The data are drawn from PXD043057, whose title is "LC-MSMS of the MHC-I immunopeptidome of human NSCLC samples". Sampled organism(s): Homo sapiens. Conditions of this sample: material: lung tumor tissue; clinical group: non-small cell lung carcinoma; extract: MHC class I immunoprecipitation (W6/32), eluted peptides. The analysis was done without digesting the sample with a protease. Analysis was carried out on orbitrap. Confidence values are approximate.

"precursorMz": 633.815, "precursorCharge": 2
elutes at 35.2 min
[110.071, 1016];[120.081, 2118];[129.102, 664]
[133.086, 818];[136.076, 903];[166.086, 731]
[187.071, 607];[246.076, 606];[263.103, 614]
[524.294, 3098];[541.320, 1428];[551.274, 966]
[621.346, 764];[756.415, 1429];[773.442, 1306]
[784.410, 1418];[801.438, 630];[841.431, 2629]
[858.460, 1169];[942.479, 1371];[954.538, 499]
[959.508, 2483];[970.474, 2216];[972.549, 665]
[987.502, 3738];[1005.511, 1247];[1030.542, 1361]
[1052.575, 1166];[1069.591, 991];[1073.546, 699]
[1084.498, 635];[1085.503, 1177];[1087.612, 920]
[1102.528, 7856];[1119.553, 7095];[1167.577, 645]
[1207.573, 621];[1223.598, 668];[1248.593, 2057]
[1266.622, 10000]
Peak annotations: 166.086 y1, 541.320 b4, 801.438 b6, 858.460 b7, 987.502 b8, 551.274 b9^2+, 263.103 y2-NH3, 524.294 b4-NH3, 621.346 b5-NH3, 784.410 b6-NH3, 841.431 b7-NH3, 970.474 b8-NH3, 773.442 a6, 959.508 a8, 1266.622 prec, 120.081 immonium F, 136.076 immonium Y
Best candidate: RRVEPYGENF
Certainty: 0.99
Could also be: nothing close
Modified residues: none
Elemental formula: C56H83N17O17
Monoisotopic mass: 1265.6153 Da
Matched intensity: 51%
Bond coverage: 5 of 9
Neutral mass: 1265.615 Da